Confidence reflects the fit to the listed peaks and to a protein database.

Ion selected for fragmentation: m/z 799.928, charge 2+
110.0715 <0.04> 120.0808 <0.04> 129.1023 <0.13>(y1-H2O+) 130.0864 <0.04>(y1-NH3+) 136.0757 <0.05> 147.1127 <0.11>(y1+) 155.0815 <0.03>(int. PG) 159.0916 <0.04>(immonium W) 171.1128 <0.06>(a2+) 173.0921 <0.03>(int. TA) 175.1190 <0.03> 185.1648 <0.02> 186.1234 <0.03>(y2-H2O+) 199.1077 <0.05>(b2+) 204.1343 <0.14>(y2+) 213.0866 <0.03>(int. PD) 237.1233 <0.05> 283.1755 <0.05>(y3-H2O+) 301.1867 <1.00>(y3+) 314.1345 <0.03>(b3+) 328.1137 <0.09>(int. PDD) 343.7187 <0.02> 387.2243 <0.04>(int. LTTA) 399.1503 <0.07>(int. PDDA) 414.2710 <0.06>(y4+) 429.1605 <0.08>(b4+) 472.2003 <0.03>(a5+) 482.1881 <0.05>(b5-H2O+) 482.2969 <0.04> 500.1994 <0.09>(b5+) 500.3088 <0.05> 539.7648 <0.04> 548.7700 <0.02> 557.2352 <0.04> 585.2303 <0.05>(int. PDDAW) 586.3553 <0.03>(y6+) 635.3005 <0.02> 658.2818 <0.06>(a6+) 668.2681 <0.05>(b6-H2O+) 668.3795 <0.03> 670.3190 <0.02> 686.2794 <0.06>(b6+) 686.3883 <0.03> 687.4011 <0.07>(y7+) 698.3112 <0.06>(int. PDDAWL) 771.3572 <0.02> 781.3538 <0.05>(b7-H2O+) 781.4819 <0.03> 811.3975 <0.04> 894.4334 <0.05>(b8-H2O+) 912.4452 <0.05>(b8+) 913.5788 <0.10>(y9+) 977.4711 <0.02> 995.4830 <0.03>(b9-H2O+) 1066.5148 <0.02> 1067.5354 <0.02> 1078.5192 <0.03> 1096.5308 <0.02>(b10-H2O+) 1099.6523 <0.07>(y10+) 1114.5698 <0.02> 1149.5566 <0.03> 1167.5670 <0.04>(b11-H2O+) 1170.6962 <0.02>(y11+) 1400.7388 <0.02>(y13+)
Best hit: TPDDAWLLTTAIPGK
Certainty: almost certain, 99%
Lower-ranked matches: n/a
Mods: none; Monoisotopic mass: 1597.8352 Da; Intensity explained: 80%; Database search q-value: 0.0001; Protein's organism: Vibrio cholerae

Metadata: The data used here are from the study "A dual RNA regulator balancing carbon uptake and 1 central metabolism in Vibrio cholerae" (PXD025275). Biological source: Vibrio cholerae O1 biovar El Tor str. N16961. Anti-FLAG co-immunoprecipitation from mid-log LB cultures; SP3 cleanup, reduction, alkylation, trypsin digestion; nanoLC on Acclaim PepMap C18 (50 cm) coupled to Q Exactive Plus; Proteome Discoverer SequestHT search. Recorded for this sample: material: cell lysate immunoprecipitate; genotype: wild type with empty vector control; treatment: anti-FLAG pull-down; medium: LB; time: mid-log phase. Enzymatic digestion was performed using trypsin. Mass spectrometer: Q Exactive Plus. Fragmentation method: HCD.